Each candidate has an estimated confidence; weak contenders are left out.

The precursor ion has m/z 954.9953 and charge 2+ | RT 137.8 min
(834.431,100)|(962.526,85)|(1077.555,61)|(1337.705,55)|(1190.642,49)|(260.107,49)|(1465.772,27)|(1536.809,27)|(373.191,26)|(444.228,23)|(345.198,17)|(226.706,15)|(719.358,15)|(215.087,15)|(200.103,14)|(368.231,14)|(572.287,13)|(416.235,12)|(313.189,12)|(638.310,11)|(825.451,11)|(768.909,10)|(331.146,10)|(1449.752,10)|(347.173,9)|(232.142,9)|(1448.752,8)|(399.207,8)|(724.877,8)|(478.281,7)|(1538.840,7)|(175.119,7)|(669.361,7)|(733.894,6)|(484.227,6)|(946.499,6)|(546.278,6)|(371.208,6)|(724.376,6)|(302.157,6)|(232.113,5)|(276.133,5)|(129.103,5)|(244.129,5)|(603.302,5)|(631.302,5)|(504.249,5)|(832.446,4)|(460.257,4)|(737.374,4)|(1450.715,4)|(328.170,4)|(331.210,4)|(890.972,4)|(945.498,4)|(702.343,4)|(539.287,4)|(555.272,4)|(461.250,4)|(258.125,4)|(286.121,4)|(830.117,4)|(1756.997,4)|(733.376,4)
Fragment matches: 175.119 -> y1, 232.142 -> y2, 331.210 -> y3, 478.281 -> y4, 638.310 -> y5, 737.374 -> y6, 834.431 -> y7, 962.526 -> y8, 1077.555 -> y9, 539.287 -> y9++, 1190.642 -> y10, 1337.705 -> y11, 669.361 -> y11++, 1465.772 -> y12, 733.376 -> y12++, 1536.809 -> y13, 768.909 -> y13++, 825.451 -> y14++, 890.972 -> y15++, 260.107 -> b3, 373.191 -> b4, 444.228 -> b5, 572.287 -> b6, 719.358 -> b7, 832.446 -> b8, 461.250 -> y4-NH3, 945.498 -> y8-NH3, 1448.752 -> y12-NH3, 724.376 -> y12-H2O++, 724.877 -> y12-NH3++, 232.113 -> a3, 345.198 -> a4, 416.235 -> a5, 946.499 -> p-NH3++, 200.103 -> internal-AQ, 244.129 -> internal-DK, 276.133 -> internal-QF, 302.157 -> internal-GML, 313.189 -> internal-LAQ, 347.173 -> internal-AQF, 460.257 -> internal-LAQF, 504.249 -> internal-QFID, 603.302 -> internal-PVC(cam)FV, 1449.752 -> y12-NH3 M+1
Interpretation: AGMLAQFIDKPVC(cam)FVGR
Confidence: 0.99
Modified residues: carbamidomethylation on C13
Formula: C86H137N23O22S2
Monoisotopic mass: 1907.9750 Da
Precursor mass error: +0.6 ppm
Matched intensity: 85%
Cleavages seen: 15 of 16
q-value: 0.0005
Protein: Replication protein A 14 kDa subunit (RPA3, P35244)
Residues: 14-30
Species: Homo sapiens
Precursor neutral mass: 1907.976 Da
Termini: one end was not made by the enzyme
Residues whose order the peaks leave open: A1-G2

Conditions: The biological material was derived from Homo sapiens. The sample: strain: HEK293T; material: nuclear extract; extract: pull-down with biotinylated G4-containing core promoter DNA; treatment: vehicle (DMSO). The peptides result from digestion with trypsin. Instrument = Orbitrap Exploris 480; fragmentation = HCD.